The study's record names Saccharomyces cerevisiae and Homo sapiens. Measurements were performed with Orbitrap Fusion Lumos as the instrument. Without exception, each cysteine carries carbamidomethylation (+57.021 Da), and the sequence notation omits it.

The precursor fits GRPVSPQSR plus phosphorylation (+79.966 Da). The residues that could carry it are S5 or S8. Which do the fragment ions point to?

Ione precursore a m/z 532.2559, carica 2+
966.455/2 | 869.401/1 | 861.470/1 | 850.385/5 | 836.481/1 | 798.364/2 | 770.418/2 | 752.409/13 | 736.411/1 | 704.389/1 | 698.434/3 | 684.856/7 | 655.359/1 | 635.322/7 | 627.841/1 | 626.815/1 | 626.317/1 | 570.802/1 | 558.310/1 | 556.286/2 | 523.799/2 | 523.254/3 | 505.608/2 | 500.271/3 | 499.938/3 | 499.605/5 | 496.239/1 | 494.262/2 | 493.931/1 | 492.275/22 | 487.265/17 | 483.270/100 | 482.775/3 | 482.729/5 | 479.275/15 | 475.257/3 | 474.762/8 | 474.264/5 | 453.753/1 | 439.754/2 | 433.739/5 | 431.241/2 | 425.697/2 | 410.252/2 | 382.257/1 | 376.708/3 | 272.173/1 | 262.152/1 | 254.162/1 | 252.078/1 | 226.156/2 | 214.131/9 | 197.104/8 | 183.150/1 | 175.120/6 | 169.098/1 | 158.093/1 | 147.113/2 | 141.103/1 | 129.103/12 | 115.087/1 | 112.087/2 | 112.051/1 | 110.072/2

y2 at 262.152 and y4 at 487.265: consistent with S5, not with S8. It sits on S5: GRPVS(ph)PQSR.

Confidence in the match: confident
Fragment assignments: y1 at 175.120 | y2 at 262.152 | y4 at 487.265 | y7 at 850.385 | y7++ at 425.697 | b2 at 214.131 | b4 at 410.252 | y1-NH3 at 158.093 | y5-H3PO4 at 556.286 | y6-H3PO4 at 655.359 | y7-H3PO4 at 752.409 | y7-H3PO4++ at 376.708 | b2-NH3 at 197.104 | b5-H3PO4 at 479.275 | b7-H3PO4 at 704.389 | a4 at 382.257 | p-H3PO4++ at 483.270 | p-H2O++ at 523.254 | internal-RP at 254.162 | imm R-NH3 at 112.087